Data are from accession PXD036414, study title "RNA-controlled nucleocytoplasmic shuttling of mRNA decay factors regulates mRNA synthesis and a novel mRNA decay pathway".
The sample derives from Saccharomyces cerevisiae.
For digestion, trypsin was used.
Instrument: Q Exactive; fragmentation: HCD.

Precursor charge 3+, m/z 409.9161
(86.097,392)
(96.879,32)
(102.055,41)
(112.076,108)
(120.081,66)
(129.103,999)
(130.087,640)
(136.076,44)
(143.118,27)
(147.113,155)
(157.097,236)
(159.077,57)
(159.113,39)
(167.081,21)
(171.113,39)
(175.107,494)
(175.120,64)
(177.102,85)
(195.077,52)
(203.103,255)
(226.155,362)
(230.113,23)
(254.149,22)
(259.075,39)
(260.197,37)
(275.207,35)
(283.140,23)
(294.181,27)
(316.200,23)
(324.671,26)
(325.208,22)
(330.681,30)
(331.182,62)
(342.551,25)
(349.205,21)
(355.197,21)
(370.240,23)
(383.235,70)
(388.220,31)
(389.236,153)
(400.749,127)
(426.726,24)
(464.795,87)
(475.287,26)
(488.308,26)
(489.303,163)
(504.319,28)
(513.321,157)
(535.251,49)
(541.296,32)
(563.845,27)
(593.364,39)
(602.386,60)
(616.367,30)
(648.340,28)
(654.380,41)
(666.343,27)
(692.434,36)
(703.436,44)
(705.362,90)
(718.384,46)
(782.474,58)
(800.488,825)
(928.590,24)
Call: TTPKPTLTQLK
Conf.: secure, 99%
Competing matches: none found
Mods: none
Molecular formula: C55H98N14O17
Error: +2.5 ppm
Protein's organism: Saccharomyces cerevisiae
Precursor neutral mass: 1226.726 Da
Fragment ions:
mz,ion
147.113,y1
260.197,y2
489.303,y4
602.386,y5
703.436,y6
800.488,y7
400.749,y7²⁺
928.590,y8
464.795,y8²⁺
513.321,y9²⁺
342.551,y9³⁺
563.845,y10²⁺
203.103,b2
129.103,y1-H2O
130.087,y1-NH3
782.474,y7-H2O
504.319,y9-H2O²⁺
254.149,b5-H2O²⁺
175.107,a2
226.155,int(PK)
230.113,int(TQ)
541.296,int(PTLTQ)
654.380,int(PTLTQL)
86.097,imm L/I